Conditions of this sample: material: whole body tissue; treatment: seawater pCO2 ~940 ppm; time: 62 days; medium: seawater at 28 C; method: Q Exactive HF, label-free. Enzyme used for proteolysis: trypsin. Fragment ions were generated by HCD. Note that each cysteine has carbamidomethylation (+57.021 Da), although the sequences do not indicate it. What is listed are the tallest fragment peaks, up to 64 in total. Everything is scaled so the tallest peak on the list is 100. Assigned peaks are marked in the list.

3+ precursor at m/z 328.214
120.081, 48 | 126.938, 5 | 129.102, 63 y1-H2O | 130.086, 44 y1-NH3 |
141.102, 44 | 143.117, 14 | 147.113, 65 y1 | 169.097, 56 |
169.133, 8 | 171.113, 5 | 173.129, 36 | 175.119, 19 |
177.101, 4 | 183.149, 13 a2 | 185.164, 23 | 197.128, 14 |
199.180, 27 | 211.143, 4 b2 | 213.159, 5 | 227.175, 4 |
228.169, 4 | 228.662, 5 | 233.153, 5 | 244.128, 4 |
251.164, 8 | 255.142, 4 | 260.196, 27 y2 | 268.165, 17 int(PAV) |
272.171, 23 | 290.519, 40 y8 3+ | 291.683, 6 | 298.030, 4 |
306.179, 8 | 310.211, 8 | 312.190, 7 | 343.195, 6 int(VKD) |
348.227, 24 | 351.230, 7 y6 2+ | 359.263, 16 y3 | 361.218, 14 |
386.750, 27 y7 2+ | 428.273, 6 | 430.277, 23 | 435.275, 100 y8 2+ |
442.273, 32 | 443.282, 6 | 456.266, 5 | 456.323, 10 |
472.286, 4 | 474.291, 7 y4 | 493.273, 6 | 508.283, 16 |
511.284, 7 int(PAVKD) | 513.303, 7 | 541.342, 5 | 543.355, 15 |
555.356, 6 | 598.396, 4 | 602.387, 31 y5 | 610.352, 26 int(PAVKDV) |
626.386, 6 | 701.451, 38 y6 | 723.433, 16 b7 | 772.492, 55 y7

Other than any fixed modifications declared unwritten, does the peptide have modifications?
No, nothing to report.

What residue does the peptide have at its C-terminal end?
Lysine, written K.

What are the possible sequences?
1) IPAVKDVIK - 99%